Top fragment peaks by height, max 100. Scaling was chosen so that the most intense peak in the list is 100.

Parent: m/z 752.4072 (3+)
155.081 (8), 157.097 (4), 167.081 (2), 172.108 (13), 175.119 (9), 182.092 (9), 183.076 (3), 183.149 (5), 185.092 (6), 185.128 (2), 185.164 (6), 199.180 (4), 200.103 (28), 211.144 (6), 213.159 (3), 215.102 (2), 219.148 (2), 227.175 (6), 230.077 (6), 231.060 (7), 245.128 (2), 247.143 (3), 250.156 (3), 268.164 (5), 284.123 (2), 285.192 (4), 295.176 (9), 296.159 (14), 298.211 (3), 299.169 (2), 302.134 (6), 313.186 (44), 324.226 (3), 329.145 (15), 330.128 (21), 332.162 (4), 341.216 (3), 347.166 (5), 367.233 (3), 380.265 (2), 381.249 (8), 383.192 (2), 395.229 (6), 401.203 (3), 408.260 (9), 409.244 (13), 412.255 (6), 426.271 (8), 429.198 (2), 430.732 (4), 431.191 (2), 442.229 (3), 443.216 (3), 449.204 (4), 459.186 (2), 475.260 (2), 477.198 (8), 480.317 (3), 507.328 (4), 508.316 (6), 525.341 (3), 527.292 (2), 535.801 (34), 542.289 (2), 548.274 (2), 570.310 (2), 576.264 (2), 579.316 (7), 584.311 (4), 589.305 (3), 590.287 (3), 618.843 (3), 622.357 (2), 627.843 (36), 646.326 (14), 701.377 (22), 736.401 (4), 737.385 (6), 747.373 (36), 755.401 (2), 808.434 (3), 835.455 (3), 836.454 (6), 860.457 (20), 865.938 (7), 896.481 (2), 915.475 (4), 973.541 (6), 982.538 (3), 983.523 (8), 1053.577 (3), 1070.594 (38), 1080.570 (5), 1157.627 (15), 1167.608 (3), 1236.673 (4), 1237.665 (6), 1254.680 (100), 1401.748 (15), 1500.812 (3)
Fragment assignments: 157.097 = internal PS-CO, 167.081 = internal PS-H2O, 172.108 = a2, 175.119 = y1, 182.092 = b2-H2O, 183.076 = b2-NH3, 183.149 = internal PL-CO, 185.092 = internal PS, 185.128 = internal AI, 185.164 = internal LV-CO, 199.180 = internal IL-CO, 200.103 = b2, 211.144 = internal PL, 213.159 = internal LV, 215.102 = internal VN[Deamidated], 219.148 = internal VF-CO, 227.175 = internal IL, 231.060 = internal N[Deamidated]D, 245.128 = internal FP, 247.143 = internal VF, 285.192 = a3, 295.176 = b3-H2O, 296.159 = b3-NH3, 298.211 = internal AIL, 313.186 = b3, 324.226 = internal PLI, 330.128 = internal VN[Deamidated]D, 332.162 = internal FPS, 347.166 = y3, 395.229 = internal PSPL, 408.260 = b4-H2O, 409.244 = b4-NH3, 426.271 = b4, 429.198 = internal VN[Deamidated]DV, 430.732 = y8++, 443.216 = internal LVN[Deamidated]D, 475.260 = y4, 477.198 = internal N[Deamidated]DVF, 507.328 = b5-H2O, 508.316 = b5-NH3, 525.341 = b5, 527.292 = y10-NH3++, 535.801 = y10++, 570.310 = y11-H2O++, 579.316 = y11++, 589.305 = y5, 618.843 = y12-H2O++, 622.357 = b6-H2O, 627.843 = y12++, 646.326 = y6, 701.377 = y13++, 737.385 = b7-H2O, 747.373 = y7, 836.454 = b8-H2O, 860.457 = y8, 865.938 = y16++, 915.475 = y17++, 973.541 = y9, 1053.577 = y10-NH3, 1070.594 = y10, 1080.570 = b10-H2O, 1157.627 = y11, 1167.608 = b11-H2O, 1236.673 = y12-H2O, 1237.665 = y12-H2O 13C, 1254.680 = y12, 1401.748 = y13, 1500.812 = y14
Sequences that fit:
* QAILVN[Deamidated]DVFPSPLITGNKGDR: 80%
* QAILVNDVFPSPLITGNKGDR at M+1: 20%
The extra dalton could be deamidation or an isotope peak.
Precursor neutral mass: 2254.200 Da

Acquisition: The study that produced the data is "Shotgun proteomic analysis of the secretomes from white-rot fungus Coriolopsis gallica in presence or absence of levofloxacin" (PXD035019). Sample species: Coriolopsis gallica. For digestion, trypsin was used. Acquisition instrument: Q Exactive HF.